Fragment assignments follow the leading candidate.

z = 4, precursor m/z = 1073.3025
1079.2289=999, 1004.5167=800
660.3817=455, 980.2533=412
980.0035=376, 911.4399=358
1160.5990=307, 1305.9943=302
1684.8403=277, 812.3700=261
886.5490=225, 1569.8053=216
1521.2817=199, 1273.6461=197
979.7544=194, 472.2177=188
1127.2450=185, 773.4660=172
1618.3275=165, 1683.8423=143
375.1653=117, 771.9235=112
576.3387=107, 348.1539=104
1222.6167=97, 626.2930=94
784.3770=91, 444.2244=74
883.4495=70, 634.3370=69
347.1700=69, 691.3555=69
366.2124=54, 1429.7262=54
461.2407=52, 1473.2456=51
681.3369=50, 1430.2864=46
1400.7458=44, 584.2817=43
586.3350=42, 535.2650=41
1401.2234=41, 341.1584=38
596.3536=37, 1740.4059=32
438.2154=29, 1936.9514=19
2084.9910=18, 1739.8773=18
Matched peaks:
660.3817 y5
773.4660 y6 +I
886.5490 y7 +L
576.3387 y9(2+) +HQ
771.9235 y12(2+) +VYE
1400.7458 y23(2+)
1521.2817 y26(2+) +PSG
1569.8053 y27(2+) +P
1618.3275 y28(2+) +P
1079.2289 y28(3+)
1127.2450 y30(3+) +GS
1739.8773 y31(2+) +V
1273.6461 y34(3+) +PGW
1305.9943 y35(3+) +P
375.1653 b4
472.2177 b5 +P
626.2930 b7 +PG
812.3700 b8 +W
911.4399 b9 +V
347.1700 a4
444.2244 a5
784.3770 a8
883.4495 a9
341.1584 int PGW
438.2154 int PPGW
535.2650 int PPPGW
584.2817 int PGWVGS
634.3370 int PPPGWV
Matches: {"YGGPPPGWVGSPPPSGSEVYIGRLPQDVYEHQLIPLFQR": "highly likely"}
Modifications: none | Formula: C200H293N51O55 | Cleavages seen: 14 of 38 | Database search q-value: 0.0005 | Species: Mus musculus

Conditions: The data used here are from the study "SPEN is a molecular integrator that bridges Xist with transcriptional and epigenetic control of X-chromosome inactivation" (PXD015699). This sample is of Mus musculus origin. Proteolysis was carried out with trypsin. Instrument: Q Exactive HF-X; fragmentation: HCD.